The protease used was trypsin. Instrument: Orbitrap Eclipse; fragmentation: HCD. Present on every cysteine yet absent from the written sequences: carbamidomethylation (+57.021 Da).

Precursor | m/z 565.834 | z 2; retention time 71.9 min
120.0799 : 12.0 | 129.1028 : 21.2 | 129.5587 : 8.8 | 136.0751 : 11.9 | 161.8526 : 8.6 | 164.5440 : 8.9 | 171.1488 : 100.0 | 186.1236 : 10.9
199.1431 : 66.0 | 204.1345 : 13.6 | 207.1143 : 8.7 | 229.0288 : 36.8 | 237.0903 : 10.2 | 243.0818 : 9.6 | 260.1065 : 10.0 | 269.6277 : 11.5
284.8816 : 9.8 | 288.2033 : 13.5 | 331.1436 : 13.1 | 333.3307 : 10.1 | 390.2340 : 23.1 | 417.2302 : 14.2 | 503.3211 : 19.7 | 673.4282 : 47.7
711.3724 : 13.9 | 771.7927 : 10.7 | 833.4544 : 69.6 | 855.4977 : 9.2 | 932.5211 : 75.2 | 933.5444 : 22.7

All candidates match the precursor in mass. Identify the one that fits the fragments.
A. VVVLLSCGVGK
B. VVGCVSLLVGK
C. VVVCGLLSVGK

Choice C, VVVCGLLSVGK.

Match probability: 99%
Peak identities:
129.1028 → y1-H2O+
171.1488 → a2+
186.1236 → y2-H2O+
199.1431 → b2+
204.1345 → y2+
260.1065 → internal-VC
331.1436 → internal-CGL
390.2340 → y4+
417.2302 → y8++
503.3211 → y5+
673.4282 → y7+
833.4544 → y8+
932.5211 → y9+